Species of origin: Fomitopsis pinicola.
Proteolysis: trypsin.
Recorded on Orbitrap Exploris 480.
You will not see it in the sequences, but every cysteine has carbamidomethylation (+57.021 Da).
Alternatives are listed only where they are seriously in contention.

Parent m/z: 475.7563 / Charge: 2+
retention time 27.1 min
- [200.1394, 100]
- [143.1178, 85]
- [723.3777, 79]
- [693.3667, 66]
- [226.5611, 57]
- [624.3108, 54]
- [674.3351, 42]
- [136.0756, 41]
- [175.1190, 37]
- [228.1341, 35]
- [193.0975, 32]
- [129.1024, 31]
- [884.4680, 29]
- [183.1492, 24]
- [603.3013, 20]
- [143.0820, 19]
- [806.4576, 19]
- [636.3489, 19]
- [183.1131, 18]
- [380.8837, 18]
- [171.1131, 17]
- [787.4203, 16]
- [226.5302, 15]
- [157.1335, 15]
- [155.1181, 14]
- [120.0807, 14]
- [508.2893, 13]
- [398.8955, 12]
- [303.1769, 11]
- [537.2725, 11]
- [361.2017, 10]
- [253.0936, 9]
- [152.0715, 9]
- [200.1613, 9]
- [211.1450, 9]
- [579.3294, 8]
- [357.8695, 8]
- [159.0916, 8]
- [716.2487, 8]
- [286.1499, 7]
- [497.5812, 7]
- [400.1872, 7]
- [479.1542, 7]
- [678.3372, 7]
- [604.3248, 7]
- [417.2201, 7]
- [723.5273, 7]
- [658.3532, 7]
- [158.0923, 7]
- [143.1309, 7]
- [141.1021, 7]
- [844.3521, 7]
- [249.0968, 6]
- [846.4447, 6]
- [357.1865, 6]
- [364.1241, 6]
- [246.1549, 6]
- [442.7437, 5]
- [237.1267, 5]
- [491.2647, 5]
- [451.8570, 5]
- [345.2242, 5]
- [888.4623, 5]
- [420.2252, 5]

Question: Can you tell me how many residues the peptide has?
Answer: The peptide is 9 residues long.

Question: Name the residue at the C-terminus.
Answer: Arginine, symbol R.

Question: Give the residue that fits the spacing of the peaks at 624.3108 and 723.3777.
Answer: It works out to 99.0669, which fits valine (V) (residue mass 99.0684).

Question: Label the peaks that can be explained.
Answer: 200.14 [a2]; 723.38 [y7]; 624.31 [y6]; 136.08 [imm. Y]; 175.12 [y1]; 228.13 [b2]; 303.18 [y3]; 537.27 [y5]; 286.15 [y3-NH3]; 158.09 [y1-NH3]; 357.19 [y4-NH3]; 246.15 [y2]

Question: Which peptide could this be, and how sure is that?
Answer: NIVSYAGAR
Estimated probability: 99%
Alternatives: none

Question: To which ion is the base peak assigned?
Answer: m/z 200.1394 is a2: the first 2 residues (NI), charge 1+, minus CO.

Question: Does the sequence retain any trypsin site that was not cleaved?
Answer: Count: 0.